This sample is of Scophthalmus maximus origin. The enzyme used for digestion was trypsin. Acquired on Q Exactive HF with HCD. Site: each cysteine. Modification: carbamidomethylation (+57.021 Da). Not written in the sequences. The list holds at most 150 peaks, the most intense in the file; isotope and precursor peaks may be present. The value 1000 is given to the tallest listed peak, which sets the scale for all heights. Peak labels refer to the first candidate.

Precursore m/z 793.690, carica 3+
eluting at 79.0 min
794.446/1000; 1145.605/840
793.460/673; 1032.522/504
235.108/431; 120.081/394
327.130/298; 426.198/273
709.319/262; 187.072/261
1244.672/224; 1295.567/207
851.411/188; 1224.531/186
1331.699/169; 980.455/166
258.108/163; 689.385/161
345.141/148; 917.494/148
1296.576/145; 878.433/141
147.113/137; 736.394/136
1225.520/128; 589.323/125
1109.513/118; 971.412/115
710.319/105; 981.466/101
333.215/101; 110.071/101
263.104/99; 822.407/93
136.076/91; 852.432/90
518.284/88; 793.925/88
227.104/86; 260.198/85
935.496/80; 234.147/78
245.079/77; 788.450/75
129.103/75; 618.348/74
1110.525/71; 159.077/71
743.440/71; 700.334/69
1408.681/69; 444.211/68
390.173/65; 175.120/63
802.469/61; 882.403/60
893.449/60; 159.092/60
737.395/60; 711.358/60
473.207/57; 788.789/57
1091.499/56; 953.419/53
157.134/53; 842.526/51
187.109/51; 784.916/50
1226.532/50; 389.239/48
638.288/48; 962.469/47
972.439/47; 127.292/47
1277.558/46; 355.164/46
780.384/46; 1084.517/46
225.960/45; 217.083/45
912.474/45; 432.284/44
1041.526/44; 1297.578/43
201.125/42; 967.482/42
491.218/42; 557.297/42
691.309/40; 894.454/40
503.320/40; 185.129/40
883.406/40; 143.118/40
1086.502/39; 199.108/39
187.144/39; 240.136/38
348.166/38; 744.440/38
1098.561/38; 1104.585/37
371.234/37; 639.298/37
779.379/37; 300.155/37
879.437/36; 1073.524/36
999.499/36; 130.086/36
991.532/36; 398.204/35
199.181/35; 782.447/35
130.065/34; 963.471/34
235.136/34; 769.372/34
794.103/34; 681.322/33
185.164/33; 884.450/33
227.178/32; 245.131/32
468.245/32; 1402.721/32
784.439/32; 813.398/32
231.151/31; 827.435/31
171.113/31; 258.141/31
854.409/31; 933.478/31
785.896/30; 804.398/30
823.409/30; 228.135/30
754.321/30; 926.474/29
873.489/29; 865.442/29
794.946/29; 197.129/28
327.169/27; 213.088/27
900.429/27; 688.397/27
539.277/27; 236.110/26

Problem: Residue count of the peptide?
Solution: Its length is 20 residues.

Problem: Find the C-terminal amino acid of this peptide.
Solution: Lysine (K)

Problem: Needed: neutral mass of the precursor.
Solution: 2378.048 Da, the result of (m/z minus 1.00728) times 3.

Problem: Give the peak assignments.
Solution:
120.08: immonium F
129.10: y(1)-H2O
130.09: y(1)-NH3
136.08: immonium Y
147.11: y(1)
235.11: a(2)
236.11: a(2)+i
260.20: y(2)
263.10: b(2)
300.16: int. IAD
371.23: y(3)-H2O
389.24: y(3)
491.22: int. PEYT
518.28: y(4)
589.32: y(5)
638.29: int. PEYTF
639.30: int. PEYTF+i
709.32: int. PEYTFA
710.32: int. PEYTFA+i
736.39: y(6)
737.40: y(6)+i
851.41: y(7)
953.42: b(8)-H2O
971.41: b(8)
980.46: y(8)
981.47: y(8)+i
1084.52: b(9)
1091.50: y(9)-H2O
1109.51: y(9)
1110.53: y(9)+i
1224.53: y(10)
1277.56: y(11)-H2O
1295.57: y(11)
1296.58: y(11)+i
1297.58: y(11)+2i

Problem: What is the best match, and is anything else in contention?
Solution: DFPEYTFAIADEEDFAEELK, firm, 99%

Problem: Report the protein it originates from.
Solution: Protein disulfide-isomerase (pdia4, A0A8D3BK19), residues 499 to 518; it is shared, with other genes numbering 2.

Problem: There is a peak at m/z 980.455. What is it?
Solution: m/z 980.455 is due to y(8), that is, the last 8 residues (EDFAEELK), charge 1+.

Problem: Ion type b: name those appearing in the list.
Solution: b2, b8 and b9.

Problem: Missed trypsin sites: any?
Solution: Zero missed sites.